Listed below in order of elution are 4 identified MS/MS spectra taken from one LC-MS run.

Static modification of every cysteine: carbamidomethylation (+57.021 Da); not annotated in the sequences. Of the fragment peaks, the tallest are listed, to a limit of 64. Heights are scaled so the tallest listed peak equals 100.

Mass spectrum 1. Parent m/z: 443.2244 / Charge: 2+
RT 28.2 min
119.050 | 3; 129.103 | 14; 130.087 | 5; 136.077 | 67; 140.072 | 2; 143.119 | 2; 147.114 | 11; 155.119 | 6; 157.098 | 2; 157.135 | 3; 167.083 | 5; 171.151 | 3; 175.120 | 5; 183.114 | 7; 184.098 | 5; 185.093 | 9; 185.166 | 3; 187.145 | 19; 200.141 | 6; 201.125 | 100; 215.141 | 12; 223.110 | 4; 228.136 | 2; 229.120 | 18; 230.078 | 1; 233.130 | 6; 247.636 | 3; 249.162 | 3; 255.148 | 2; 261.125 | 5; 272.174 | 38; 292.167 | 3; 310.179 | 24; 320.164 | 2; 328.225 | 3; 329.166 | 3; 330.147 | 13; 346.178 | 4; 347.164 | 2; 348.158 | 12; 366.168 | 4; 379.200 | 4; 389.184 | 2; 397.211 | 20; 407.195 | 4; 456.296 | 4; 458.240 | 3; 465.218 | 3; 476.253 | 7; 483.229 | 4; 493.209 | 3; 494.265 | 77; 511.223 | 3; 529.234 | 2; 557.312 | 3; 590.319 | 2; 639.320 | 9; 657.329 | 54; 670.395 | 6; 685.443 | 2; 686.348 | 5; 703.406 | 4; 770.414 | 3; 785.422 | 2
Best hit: N[+0.9840]LYPSYK
Posterior probability: 99%
Mods: deamidation on N1 | Calculated monoisotopic mass: 884.4280 Da | Neutral mass: 884.434 Da
Matched peaks:
147.11 y1
310.18 y2
397.21 y3
494.27 y4
247.64 y4^2
657.33 y5
329.17 y5^2
770.41 y6
229.12 b2
129.10 y1-H2O
130.09 y1-NH3
292.17 y2-H2O
379.20 y3-H2O
476.25 y4-H2O
639.32 y5-H2O
320.16 y5-H2O^2
201.13 a2
157.10 internal PS-CO
167.08 internal PS-H2O
185.09 internal PS
233.13 internal YP-CO
261.13 internal YP
330.15 internal YPS-H2O
348.16 internal YPS
511.22 internal YPSY
136.08 immonium Y

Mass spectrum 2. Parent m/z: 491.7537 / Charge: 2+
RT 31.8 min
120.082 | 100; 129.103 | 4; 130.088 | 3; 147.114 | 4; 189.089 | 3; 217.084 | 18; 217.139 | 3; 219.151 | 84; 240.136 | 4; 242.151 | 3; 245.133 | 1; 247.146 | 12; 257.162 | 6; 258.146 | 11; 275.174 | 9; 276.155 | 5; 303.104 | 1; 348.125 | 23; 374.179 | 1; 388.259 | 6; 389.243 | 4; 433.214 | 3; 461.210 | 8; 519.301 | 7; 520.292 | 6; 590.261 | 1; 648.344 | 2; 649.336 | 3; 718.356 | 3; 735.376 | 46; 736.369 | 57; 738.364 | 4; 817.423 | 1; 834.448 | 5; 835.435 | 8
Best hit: FVSEMLQ[+0.9840]K
Posterior probability: 90%
Also possible: FVSEMLQK as its M+1 isotope, 10%
Mods: deamidation on Q7 | Calculated monoisotopic mass: 981.4841 Da | Neutral mass: 981.493 Da
Matched peaks, taking the likeliest candidate:
147.11 y1
276.16 y2
389.24 y3
520.29 y4
649.34 y5
736.37 y6
835.44 y7
247.15 b2
129.10 y1-H2O
130.09 y1-NH3
258.15 y2-H2O
718.36 y6-H2O
817.42 y7-H2O
219.15 a2
189.09 internal SE-CO
217.08 internal SE
217.14 internal ML-CO
245.13 internal ML
348.13 internal SEM
374.18 internal EML
461.21 internal SEML
120.08 immonium F

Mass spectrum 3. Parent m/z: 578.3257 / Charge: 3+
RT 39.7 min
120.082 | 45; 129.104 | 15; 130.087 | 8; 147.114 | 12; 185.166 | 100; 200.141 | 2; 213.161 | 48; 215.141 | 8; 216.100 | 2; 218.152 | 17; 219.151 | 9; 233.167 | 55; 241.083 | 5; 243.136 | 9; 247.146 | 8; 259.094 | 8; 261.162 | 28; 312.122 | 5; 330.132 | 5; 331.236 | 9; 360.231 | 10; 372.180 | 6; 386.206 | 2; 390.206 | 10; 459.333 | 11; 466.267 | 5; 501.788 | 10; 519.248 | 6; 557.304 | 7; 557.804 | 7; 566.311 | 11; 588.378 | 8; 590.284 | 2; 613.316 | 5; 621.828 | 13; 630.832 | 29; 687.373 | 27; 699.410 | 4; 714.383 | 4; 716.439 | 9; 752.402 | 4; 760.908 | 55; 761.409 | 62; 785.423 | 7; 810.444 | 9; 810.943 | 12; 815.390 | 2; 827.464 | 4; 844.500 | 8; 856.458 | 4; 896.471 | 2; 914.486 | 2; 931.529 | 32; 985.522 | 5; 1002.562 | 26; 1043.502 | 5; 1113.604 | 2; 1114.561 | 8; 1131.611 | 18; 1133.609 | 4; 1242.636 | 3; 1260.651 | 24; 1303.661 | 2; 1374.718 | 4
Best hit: IVFLEEASQQEKLAK
Posterior probability: 99%
Mods: none | Calculated monoisotopic mass: 1731.9407 Da | Neutral mass: 1731.955 Da
Matched peaks:
147.11 y1
218.15 y2
331.24 y3
459.33 y4
588.38 y5
716.44 y6
844.50 y7
931.53 y8
466.27 y8^2
1002.56 y9
501.79 y9^2
1131.61 y10
566.31 y10^2
1260.65 y11
630.83 y11^2
687.37 y12^2
760.91 y13^2
810.44 y14^2
213.16 b2
360.23 b3
129.10 y1-H2O
130.09 y1-NH3
200.14 y2-H2O
699.41 y6-NH3
827.46 y7-NH3
1113.60 y10-H2O
557.30 y10-H2O^2
1242.64 y11-H2O
621.83 y11-H2O^2
752.40 y13-NH3^2
785.42 b14-NH3^2
185.17 a2
215.14 internal LE-CO
216.10 internal SQ
219.15 internal VF-CO
233.17 internal FL-CO
241.08 internal EE-H2O
243.14 internal LE
247.15 internal VF
259.09 internal EE
261.16 internal FL
312.12 internal EEA-H2O
330.13 internal EEA
372.18 internal LEE
386.21 internal QEK
390.21 internal FLE
519.25 internal FLEE
120.08 immonium F
557.80 y10-H2O^2 M+1
761.41 y13^2 M+1
810.94 y14^2 M+1

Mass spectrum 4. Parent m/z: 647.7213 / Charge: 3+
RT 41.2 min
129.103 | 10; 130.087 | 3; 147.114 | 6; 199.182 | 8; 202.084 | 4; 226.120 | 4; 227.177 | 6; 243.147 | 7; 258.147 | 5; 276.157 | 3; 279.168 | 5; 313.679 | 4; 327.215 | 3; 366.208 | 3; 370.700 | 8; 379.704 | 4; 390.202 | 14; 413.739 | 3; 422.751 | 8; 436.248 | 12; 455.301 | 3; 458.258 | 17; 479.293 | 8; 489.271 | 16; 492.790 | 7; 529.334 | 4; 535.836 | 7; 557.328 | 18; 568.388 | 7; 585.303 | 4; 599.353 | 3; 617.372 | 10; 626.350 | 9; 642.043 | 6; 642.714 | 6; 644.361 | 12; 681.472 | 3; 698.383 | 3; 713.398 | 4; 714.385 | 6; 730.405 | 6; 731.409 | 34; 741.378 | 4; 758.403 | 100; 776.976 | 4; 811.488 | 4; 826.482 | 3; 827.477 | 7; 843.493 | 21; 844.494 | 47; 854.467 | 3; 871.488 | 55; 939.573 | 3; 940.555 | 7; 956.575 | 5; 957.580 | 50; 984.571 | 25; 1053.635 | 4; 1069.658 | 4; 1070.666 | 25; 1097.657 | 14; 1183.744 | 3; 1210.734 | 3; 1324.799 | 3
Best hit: RAVMVSNILLINKVNEK
Posterior probability: 99%
Mods: none | Calculated monoisotopic mass: 1940.1241 Da | Neutral mass: 1940.142 Da
Matched peaks:
147.11 y1
276.16 y2
390.20 y3
489.27 y4
617.37 y5
731.41 y6
366.21 y6^2
844.49 y7
422.75 y7^2
957.58 y8
479.29 y8^2
1070.67 y9
535.84 y9^2
1183.74 y10
327.22 b3
458.26 b4
557.33 b5
279.17 b5^2
644.36 b6
758.40 b7
379.70 b7^2
871.49 b8
436.25 b8^2
984.57 b9
492.79 b9^2
1097.66 b10
1210.73 b11
129.10 y1-H2O
130.09 y1-NH3
258.15 y2-H2O
599.35 y5-H2O
713.40 y6-H2O
714.39 y6-NH3
826.48 y7-H2O
939.57 y8-H2O
940.56 y8-NH3
1053.64 y9-NH3
626.35 b6-H2O
313.68 b6-H2O^2
741.38 b7-NH3
370.70 b7-H2O^2
854.47 b8-NH3
529.33 a5
730.41 a7
843.49 a8
956.58 a9
1069.66 a10
642.04 precursor-NH3^3
199.18 internal IL-CO
202.08 internal SN
227.18 internal IL
243.15 internal NK
455.30 internal INKV

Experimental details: Sample species: Homo sapiens. The digesting enzyme was trypsin. Fragmentation used: HCD.